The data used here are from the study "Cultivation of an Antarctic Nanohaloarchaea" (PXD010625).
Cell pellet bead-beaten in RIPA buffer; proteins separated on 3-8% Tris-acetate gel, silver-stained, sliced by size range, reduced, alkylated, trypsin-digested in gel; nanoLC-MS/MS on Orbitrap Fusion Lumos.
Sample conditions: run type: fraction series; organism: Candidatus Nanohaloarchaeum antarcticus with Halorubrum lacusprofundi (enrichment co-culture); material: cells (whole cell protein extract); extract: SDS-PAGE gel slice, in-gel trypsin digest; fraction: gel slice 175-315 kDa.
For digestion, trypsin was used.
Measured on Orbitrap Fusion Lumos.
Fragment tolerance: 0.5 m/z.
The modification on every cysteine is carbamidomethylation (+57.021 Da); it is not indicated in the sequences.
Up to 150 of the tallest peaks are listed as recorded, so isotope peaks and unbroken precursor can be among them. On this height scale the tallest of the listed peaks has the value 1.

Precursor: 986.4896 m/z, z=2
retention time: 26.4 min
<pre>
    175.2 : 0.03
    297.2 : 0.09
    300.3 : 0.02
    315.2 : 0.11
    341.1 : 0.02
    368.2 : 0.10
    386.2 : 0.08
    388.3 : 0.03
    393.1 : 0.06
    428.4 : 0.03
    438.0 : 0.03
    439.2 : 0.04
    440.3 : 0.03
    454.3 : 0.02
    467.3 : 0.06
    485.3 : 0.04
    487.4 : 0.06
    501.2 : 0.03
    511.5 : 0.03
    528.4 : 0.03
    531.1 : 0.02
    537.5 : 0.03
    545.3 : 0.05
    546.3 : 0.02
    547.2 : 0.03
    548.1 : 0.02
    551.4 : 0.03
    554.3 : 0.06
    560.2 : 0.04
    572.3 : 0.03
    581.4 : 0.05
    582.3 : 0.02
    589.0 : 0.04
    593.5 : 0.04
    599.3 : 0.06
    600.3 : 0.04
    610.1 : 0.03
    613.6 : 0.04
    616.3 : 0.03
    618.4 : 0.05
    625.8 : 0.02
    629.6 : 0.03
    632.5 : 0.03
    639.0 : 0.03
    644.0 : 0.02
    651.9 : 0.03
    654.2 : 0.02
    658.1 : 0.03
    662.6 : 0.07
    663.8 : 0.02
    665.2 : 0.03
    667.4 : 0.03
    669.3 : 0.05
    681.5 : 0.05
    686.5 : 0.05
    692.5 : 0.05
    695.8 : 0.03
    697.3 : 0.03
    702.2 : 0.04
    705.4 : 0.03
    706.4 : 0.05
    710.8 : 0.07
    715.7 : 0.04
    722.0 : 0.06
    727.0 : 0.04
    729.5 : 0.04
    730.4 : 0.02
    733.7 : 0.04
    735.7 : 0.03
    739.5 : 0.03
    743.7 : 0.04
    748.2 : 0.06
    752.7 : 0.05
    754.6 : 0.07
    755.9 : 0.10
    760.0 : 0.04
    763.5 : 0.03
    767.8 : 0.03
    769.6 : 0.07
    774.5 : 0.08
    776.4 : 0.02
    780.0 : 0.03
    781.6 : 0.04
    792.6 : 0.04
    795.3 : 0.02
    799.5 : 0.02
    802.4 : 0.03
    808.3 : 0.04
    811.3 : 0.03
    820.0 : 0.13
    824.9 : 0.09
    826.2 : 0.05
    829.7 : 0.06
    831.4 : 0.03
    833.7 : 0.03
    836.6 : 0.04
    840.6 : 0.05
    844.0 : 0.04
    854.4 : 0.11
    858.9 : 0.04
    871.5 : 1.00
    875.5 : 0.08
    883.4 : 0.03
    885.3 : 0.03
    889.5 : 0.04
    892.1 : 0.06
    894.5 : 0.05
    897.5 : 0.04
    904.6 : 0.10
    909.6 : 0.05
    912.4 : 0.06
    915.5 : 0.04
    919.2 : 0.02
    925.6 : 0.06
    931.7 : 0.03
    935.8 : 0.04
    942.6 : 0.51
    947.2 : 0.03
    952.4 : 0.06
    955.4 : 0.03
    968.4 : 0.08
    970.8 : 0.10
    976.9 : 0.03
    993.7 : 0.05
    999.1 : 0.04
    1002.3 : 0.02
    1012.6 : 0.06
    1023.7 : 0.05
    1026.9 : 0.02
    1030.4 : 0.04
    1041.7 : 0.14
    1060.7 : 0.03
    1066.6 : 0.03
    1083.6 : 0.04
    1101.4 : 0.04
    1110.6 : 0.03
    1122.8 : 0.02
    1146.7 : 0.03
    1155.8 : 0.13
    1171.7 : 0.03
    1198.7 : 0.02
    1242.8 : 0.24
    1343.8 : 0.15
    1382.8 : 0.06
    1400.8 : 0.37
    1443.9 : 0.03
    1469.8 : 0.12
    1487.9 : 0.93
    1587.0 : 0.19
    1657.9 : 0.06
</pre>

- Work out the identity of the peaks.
  y1 (175.2); y3 (388.3); y4 (487.4); y7 (774.5); y8 (871.5); y9 (942.6); y10 (1041.7); y11 (1155.8); y12 (1242.8); y13 (1343.8); y14 (1400.8); y15 (1487.9); y16 (1587.0); y17 (1657.9); b3 (315.2); b5 (485.3); b6 (572.3); b13 (1198.7); y9-NH3 (925.6); y10-H2O (1023.7); y14-H2O (1382.8); y15-H2O (1469.8); b3-H2O (297.2); b4-H2O (368.2); b5-H2O (467.3); b6-H2O (554.3); b9-H2O (799.5); b11-H2O (1012.6); b12-H2O (1083.6)

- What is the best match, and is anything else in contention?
  EGQAVSGTSNVAPGTEVNVR
Estimated confidence: 99%

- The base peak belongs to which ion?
  That peak, m/z 871.5, is y8: the last 8 residues (PGTEVNVR), charge 1+.

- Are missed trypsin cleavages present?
  Zero missed sites.